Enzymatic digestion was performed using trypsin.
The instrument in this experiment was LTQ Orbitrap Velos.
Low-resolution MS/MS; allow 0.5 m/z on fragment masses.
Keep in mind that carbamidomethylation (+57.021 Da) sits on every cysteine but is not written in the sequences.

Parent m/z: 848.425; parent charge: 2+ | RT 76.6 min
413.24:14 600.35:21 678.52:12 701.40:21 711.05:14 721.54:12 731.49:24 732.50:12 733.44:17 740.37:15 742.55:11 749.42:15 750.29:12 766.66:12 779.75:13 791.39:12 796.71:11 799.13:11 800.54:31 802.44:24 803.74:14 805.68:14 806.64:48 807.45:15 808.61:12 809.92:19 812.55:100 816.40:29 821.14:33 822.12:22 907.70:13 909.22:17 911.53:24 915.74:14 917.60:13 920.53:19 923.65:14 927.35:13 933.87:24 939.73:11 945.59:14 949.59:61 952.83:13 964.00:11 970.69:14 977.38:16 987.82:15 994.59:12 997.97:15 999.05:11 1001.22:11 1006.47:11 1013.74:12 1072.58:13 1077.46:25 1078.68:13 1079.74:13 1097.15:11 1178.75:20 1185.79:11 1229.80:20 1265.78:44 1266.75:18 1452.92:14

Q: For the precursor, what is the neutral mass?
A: Taking the proton mass 1.00728 off the m/z and then multiplying by 2 gives 1694.835 Da.

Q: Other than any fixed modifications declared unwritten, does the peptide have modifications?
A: No modification to report.

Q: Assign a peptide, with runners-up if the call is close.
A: SETLSTQFTTGLDAPK
Probability: 99%
Competing matches: none in contention

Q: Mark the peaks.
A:
413.24 → b4-H2O or y4-NH3
600.35 → y6
701.40 → y7
802.44 → y8
949.59 → y9
1077.46 → y10
1178.75 → y11
1265.78 → y12
1452.92 → b14

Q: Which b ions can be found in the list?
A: b14.

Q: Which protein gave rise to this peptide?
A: Tenascin (TNC, P10039), residues 1483 to 1498 (not unique: other genes encoding it, 3).

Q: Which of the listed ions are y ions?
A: y6, y7, y8, y9, y10, y11 and y12.

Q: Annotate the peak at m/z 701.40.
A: m/z: 701.40 | Ion: y7 | Description: the last 7 residues (TGLDAPK), charge 1+